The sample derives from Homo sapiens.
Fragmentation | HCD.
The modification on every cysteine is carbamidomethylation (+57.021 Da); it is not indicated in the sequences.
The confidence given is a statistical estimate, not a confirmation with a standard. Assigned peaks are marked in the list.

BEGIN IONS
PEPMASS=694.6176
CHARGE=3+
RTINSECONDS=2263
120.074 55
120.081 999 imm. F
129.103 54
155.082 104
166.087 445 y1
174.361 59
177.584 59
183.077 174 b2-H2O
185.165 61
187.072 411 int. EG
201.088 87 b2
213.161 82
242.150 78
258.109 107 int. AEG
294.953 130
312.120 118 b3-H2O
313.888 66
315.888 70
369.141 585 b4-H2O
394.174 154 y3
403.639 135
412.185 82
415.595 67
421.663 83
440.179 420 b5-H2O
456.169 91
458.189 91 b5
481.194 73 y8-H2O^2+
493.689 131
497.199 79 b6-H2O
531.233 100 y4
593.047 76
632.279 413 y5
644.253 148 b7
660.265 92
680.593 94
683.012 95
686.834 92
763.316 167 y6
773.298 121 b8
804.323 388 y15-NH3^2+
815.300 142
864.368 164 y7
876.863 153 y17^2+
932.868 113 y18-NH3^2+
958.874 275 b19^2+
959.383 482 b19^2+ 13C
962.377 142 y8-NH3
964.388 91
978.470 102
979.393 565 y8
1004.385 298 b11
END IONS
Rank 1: EAEGAGEESSGVDTMTHNNF (99%)
Calculated monoisotopic mass: 2080.8280 Da; Intensity explained: 77%; Bond coverage: 13 of 19; Taxon: Homo sapiens; Precursor neutral mass: 2080.831 Da